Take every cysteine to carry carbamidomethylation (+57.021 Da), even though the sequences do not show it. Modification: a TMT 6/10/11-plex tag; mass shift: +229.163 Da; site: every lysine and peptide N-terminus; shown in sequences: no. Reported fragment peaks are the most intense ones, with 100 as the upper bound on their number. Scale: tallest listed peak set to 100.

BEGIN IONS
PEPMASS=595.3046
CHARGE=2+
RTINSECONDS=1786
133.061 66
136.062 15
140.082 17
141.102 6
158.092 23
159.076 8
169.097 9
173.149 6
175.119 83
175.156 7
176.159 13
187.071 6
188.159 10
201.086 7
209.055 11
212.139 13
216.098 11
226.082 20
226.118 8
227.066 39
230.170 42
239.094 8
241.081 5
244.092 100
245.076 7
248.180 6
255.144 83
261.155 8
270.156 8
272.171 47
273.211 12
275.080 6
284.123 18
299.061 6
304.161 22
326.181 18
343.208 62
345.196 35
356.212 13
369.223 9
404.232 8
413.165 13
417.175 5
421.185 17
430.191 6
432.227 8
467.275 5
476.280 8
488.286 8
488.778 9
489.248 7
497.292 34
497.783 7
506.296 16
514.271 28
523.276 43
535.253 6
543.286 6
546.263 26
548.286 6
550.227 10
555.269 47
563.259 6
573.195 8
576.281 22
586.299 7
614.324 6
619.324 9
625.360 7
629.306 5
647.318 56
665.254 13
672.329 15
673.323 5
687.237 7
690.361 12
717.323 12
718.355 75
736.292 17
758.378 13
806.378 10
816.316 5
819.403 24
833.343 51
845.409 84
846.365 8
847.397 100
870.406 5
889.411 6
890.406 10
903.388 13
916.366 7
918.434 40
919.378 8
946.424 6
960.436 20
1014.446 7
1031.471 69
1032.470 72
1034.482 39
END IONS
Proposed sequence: DSGSAAEAPR
Confidence: very high
Formula: C45[13C]4H81N14[15N]O19; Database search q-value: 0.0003; Protein match: SR-related and CTD-associated factor 4 (SCAF4, O95104); Protein positions: 1138-1147; Precursor neutral mass: 1188.595 Da; Order not fixed by the main ion series: none
Peak identities: 847.397 is b7+; 845.409 is y9+; 255.144 is y2-NH3+; 175.119 is y1+; 718.355 is b6+; 343.208 is y3+; 647.318 is b5+; 272.171 is y2+; 230.170 is intact tag; 918.434 is b8+; 345.196 is b1+; 819.403 is a7+; 158.092 is y1-NH3+; 576.281 is b4+; 326.181 is y3-NH3+; 758.378 is y8+; 690.361 is a6+; 216.098 is int GSA; 619.324 is a5+; 432.227 is b2+; 404.232 is a2+; 586.299 is parent-H2O++; 489.248 is b3+; 614.324 is y6+; 543.286 is y5+; 548.286 is a4+; 629.306 is b5-H2O+

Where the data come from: The sample comes from Homo sapiens. The study compares the proteome and phosphoproteome of the K562 chronic myeloid leukemia cell line with an imatinib-resistant derivative (ImR), cultured with or without imatinib, to find mediators of tyrosine kinase inhibitor resistance. Further TMT plexes compare ImR cells with LIN28A shRNA knockdown against scrambled control, and K562 cells overexpressing LIN28A against empty vector. Each run is a high-pH fraction of one multiplexed TMT-11plex pool, so conditions are mixed within each run. Experimental condition: material: cells; medium: IMDM with GlutaMAX and 10% fetal bovine serum; extract: pSer/pThr phosphopeptides (Ti4+-IMAC). Digestion protease: trypsin. Fragmentation was carried out by HCD, with Q Exactive Plus as the instrument.